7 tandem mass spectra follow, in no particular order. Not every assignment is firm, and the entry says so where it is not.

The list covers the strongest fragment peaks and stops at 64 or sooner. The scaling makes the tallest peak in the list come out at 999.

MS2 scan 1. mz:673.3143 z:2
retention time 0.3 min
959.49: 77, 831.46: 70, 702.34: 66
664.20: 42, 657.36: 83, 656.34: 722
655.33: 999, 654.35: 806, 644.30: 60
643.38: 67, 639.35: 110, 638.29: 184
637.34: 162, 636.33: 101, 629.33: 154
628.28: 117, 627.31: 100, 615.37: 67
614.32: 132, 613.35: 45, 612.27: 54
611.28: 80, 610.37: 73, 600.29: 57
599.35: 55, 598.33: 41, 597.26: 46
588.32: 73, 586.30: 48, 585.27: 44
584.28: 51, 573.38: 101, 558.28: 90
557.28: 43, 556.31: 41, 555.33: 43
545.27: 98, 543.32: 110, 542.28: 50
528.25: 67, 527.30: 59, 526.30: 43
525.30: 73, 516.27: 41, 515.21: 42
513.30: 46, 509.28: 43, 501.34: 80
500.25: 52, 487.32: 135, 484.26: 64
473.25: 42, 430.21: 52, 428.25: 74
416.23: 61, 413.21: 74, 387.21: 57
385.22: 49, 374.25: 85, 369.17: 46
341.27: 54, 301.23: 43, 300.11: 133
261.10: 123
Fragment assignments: {"y4-NH3": 484.26, "a5": 487.32, "y4": 501.34, "b5": 515.21, "y10++": 573.38, "y5": 588.32, "b6-NH3": 627.31, "y11++": 638.29, "y6": 702.34, "y7": 831.46}
First choice: AEGEQQ(deam)NSNLVR - more likely than not or AEGEQ(deam)QNSNLVR - less likely
Same sequence; the site is what is uncertain.

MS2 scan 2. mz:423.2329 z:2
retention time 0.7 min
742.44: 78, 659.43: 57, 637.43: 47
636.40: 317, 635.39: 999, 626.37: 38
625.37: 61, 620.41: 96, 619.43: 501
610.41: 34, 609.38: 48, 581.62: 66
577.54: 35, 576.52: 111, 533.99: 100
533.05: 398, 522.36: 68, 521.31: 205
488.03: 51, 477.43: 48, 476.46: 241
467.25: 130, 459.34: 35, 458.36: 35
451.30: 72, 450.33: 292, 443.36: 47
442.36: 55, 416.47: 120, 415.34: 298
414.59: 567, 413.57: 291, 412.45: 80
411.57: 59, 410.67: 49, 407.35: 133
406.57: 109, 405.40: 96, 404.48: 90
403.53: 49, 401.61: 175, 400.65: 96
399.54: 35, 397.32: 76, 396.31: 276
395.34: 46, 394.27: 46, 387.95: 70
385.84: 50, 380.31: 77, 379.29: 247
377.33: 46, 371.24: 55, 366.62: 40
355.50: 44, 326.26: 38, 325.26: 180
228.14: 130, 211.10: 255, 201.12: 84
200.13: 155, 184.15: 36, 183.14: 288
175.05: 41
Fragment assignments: {"a2": 183.14, "b2": 211.10, "b3": 325.26, "y3": 379.29, "y3 isotope": 380.31, "b4": 396.31, "b4 isotope": 397.32, "precursor-H2O++": 414.59, "y4": 450.33, "y4 isotope": 451.30, "b5": 467.25, "y5": 521.31, "y5 isotope": 522.36, "y6": 635.39, "y6 isotope": 636.40}
First choice: (+26)-ALNAAGFR - highly likely

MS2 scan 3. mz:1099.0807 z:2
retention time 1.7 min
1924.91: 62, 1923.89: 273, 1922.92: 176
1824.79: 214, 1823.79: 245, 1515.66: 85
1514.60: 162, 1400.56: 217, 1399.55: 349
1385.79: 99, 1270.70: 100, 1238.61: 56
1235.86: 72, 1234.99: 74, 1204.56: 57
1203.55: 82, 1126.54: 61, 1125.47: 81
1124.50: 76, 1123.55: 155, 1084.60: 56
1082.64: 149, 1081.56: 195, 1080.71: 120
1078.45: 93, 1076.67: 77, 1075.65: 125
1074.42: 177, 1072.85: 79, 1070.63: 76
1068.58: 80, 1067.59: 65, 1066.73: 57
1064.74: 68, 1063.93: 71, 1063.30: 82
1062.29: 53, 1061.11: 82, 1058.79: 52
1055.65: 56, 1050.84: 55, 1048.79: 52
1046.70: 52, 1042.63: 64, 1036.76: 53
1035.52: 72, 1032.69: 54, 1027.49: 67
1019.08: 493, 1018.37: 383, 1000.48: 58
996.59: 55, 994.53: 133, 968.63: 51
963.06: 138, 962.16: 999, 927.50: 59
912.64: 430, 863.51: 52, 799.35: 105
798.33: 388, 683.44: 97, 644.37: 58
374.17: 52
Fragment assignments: {"y3": 374.17, "y6": 683.44, "b8": 798.33, "b8 isotope": 799.35, "y8": 927.50, "b10": 994.53, "y9": 1074.42, "b11": 1123.55, "b11 isotope": 1124.50, "y10": 1203.55, "y10 isotope": 1204.56, "b12": 1270.70, "b13": 1385.79, "y12": 1399.55, "y12 isotope": 1400.56, "b14": 1514.60, "b14 isotope": 1515.66, "b17": 1823.79, "b17 isotope": 1824.79, "b18": 1922.92}
First choice: AILVESGQPVEFDEPLVVIE(me) - about even

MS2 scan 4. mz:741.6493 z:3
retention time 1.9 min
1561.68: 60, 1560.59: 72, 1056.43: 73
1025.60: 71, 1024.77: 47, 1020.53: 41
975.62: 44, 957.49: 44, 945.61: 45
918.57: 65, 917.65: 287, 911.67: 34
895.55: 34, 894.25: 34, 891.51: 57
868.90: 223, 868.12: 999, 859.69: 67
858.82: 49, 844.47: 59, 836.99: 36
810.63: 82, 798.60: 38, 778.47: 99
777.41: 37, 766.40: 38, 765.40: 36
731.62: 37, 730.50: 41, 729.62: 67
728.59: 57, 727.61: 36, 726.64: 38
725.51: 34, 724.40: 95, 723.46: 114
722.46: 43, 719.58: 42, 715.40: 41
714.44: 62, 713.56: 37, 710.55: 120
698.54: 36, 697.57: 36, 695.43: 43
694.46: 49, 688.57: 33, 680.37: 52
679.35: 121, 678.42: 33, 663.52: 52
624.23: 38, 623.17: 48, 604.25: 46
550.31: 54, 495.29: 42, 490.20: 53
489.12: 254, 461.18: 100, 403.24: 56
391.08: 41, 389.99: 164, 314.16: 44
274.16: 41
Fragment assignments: {"y2": 274.16, "b3 or y6++": 389.99, "y3": 403.24, "a4": 461.18, "b4": 489.12, "b4 isotope": 490.20, "y4": 550.31, "b5": 604.25, "y5": 679.35, "y5 isotope": 680.37, "y11++": 688.57, "b12-H2O++": 714.44, "b12++": 723.46, "y6": 778.47, "y13++": 810.63, "y14++": 868.12, "y7": 891.51, "y15++": 917.65, "b16++": 975.62, "y8": 1020.53}
First choice: C(pyrocam)DMVDDEELLELVEM(ox)EVR - more likely than not

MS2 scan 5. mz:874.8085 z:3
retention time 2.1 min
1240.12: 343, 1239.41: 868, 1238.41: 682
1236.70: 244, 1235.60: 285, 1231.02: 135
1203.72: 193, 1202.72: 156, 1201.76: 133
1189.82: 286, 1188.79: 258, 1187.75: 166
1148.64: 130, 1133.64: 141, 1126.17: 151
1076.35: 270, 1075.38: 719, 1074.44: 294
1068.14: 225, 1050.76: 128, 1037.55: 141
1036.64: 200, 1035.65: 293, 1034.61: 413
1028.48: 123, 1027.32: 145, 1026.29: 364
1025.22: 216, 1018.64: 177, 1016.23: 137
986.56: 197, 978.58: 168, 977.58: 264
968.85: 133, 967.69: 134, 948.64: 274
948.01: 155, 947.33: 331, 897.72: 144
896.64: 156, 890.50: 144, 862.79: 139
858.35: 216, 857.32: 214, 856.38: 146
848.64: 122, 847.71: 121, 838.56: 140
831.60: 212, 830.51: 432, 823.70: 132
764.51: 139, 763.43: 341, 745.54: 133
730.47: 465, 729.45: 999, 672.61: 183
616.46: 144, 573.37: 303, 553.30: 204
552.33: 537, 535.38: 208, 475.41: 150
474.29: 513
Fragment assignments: {"y4": 474.29, "y4 isotope": 475.41, "y5": 573.37, "y7": 729.45, "y7 isotope": 730.47, "b8": 763.43, "b8 isotope": 764.51, "b17++": 823.70, "y8": 830.51, "y8 isotope": 831.60, "b19++": 947.33, "y9": 977.58, "y9 isotope": 978.58, "b10-H2O": 986.56, "b22++": 1075.38, "y22++": 1133.64, "b12": 1188.79}
First choice: LGAN(deam)PVPLQLAIGAEEAFTGVVDLVK - about even or LGANPVPLQLAIGAEEAFTGVVDLVK at M+1 - less likely
Deamidation and a 13C precursor both add about 1 Da.

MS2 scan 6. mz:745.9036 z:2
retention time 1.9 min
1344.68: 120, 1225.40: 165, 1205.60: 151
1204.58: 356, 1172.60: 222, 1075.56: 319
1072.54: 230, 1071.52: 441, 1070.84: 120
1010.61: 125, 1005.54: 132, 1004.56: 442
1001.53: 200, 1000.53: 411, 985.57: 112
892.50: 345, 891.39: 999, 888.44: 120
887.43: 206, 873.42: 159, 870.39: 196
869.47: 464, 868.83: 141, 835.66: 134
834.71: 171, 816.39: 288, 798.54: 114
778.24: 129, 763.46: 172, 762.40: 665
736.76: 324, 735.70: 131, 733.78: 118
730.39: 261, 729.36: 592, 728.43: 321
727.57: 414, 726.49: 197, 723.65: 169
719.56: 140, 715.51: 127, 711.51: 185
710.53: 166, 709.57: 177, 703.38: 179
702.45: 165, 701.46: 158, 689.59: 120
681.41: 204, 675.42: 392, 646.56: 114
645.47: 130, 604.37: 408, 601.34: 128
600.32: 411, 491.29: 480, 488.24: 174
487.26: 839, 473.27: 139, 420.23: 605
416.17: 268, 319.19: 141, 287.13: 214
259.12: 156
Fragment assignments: {"a2": 259.12, "b2": 287.13, "y3": 319.19, "b3": 416.17, "y4": 420.23, "y5-H2O": 473.27, "b4": 487.26, "b4 isotope": 488.24, "y5": 491.29, "b5": 600.32, "b5 isotope": 601.34, "y6": 604.37, "y7": 675.42, "a6": 701.46, "b6": 729.36, "b6 isotope": 730.39, "precursor-H2O++": 736.76, "y8": 762.40, "y8 isotope": 763.46, "b7": 816.39, "y9-H2O": 873.42, "b8": 887.43, "b8 isotope": 888.44, "y9": 891.39, "y9 isotope": 892.50, "b9": 1000.53, "b9 isotope": 1001.53, "y10": 1004.56, "y10 isotope": 1005.54, "b10": 1071.52, "b10 isotope": 1072.54, "y11": 1075.56, "b11": 1172.60, "y12": 1204.58, "y12 isotope": 1205.60, "b13": 1344.68}
First choice: (+26)-IFEALESALATATK - highly likely

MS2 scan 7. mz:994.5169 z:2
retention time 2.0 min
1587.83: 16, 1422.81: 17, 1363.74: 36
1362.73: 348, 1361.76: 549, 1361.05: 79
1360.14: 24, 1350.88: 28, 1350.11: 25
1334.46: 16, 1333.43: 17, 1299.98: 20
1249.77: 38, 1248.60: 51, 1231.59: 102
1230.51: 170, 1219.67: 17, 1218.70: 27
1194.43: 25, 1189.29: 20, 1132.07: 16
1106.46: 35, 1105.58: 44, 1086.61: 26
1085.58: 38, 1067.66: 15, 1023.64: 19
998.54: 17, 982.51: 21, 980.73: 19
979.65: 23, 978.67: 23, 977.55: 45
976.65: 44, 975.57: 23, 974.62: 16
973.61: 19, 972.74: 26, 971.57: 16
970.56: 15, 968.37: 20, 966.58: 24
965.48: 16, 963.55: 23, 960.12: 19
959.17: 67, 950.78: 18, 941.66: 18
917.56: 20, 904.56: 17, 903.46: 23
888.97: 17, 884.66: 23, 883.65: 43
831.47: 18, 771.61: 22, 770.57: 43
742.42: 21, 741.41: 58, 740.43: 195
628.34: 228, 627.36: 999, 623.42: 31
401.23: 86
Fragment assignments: {"y3": 401.23, "b6": 623.42, "y5": 627.36, "y5 isotope": 628.34, "y6": 740.43, "y6 isotope": 741.41, "b7": 770.57, "b7 isotope": 771.61, "b8": 883.65, "b8 isotope": 884.66, "y7": 903.46, "y7 isotope": 904.56, "b10-H2O": 1067.66, "b10": 1085.58, "b10 isotope": 1086.61, "y9": 1105.58, "y9 isotope": 1106.46, "y10": 1218.70, "y10 isotope": 1219.67, "b11-H2O": 1230.51, "b11-H2O isotope": 1231.59, "b11": 1248.60, "b11 isotope": 1249.77, "b12": 1361.76, "b12 isotope": 1362.73, "b14": 1587.83}
First choice: (+26)-ILELAGFLDSYIPEPER - about even or (+26)-IIELAGFLDSYIPEPER - about even
The I/L forms fit the peaks equally well.

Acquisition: Cells pelleted and boiled in SDS buffer; SDS-PAGE with six gel slices per lane; TCEP reduction, iodoacetamide alkylation, trypsin digestion; label-free HPLC-ESI-MS/MS on an LTQ Orbitrap Velos Pro. Protease: trypsin. The mass spectrometer used for acquisition was LTQ Orbitrap Velos. Fragments were measured at unit resolution, so match them within 0.5 m/z.